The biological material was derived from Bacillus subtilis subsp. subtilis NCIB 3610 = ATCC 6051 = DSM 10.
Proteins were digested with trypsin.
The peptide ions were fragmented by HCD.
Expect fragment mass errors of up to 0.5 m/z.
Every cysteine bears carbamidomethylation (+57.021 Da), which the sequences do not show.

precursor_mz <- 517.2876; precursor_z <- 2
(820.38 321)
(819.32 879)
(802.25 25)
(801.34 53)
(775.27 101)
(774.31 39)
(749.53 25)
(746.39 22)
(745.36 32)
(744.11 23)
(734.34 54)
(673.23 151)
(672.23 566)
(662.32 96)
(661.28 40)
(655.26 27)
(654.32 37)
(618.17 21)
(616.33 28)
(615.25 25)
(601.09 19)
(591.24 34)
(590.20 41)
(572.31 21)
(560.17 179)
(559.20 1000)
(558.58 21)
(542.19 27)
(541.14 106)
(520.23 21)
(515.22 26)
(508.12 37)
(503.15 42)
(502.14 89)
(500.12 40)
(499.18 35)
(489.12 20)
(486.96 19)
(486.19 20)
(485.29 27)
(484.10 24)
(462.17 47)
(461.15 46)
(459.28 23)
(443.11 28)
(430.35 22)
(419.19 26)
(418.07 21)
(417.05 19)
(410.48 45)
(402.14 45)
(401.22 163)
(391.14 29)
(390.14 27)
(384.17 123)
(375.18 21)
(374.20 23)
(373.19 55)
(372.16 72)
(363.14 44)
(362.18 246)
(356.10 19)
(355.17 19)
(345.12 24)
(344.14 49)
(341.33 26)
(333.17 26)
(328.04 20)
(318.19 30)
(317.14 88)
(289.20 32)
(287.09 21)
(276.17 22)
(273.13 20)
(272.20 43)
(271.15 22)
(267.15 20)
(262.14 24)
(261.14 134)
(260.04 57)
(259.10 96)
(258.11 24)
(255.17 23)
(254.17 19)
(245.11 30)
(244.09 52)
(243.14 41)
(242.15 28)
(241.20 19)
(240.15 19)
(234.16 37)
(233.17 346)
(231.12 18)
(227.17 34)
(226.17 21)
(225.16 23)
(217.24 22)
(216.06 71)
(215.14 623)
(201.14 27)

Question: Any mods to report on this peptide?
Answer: None to report.

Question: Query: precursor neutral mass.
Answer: The value is 1032.561 Da, the product of (m/z − 1.00728) and 2.

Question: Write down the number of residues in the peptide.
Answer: Residue count: 9.

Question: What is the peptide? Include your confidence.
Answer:
* TLFIGTPER, probability 0.98

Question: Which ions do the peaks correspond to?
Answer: y5 (559.20), y7 (819.32), b2 (215.14), y6 (672.23), y7 M+1 (820.38), b3 (362.18), y5 M+1 (560.17), y3 (401.22), y6 M+1 (673.23), y3-NH3 (384.17), y5-H2O (541.14), y4 (502.14), y7-H2O (801.34), b3-H2O (344.14), y3 M+1 (402.14), b3 M+1 (363.14), y6-H2O (654.32), b6-H2O (615.25), y2-NH3 (287.09)

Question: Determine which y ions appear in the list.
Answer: y3, y4, y5, y6 and y7.

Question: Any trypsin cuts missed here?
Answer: Zero missed sites.